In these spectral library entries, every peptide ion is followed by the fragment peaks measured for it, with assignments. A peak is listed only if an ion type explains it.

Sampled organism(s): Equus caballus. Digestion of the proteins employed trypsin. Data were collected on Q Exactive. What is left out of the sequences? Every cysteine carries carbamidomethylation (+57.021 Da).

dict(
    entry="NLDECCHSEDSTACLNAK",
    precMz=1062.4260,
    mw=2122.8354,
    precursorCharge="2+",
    ions=[
    (110.072, 34, "imm H"),
    (129.102, 51, "y1-H2O"),
    (130.086, 33, "y1-NH3"),
    (133.043, 70, "imm C(cam)"),
    (147.113, 54, "y1"),
    (200.139, 100, "a2"),
    (211.107, 11, "b2-NH3"),
    (218.150, 86, "y2"),
    (228.134, 87, "b2"),
    (274.122, 11, "int. CL"),
    (315.166, 41, "a3"),
    (332.193, 95, "y3"),
    (343.161, 20, "b3"),
    (388.163, 28, "int. CLN"),
    (405.108, 12, "int. DEC"),
    (445.276, 27, "y4"),
    (472.204, 19, "b4"),
    (605.306, 38, "y5"),
    (676.344, 32, "y6"),
    (864.423, 40, "y8"),
    (929.320, 27, "b7"),
    (979.449, 24, "y9"),
    (1053.910, 30, "prec-NH3(2+)"),
    (1195.523, 41, "y11"),
    (1260.420, 21, "b10"),
    (1332.589, 33, "y12"),
    (1519.539, 23, "b13")
]
)
Reliability: 0.99

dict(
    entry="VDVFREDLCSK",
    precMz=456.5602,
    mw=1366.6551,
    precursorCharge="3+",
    ions=[
    (102.055, 12, "imm E"),
    (120.081, 48, "imm F"),
    (129.102, 100, "y1-H2O"),
    (130.086, 44, "y1-NH3"),
    (133.043, 25, "imm C(cam)"),
    (147.113, 51, "y1"),
    (187.108, 58, "a2"),
    (215.103, 21, "b2"),
    (216.134, 8, "y2-H2O"),
    (234.145, 33, "y2"),
    (394.175, 18, "y3"),
    (507.259, 10, "y4"),
    (527.754, 12, "y8(2+)"),
    (528.253, 14, "y8(2+) 13C"),
    (548.247, 9, "int. FRED"),
    (577.287, 36, "y9(2+)"),
    (634.800, 39, "y10(2+)")
]
)
Reliability: 0.99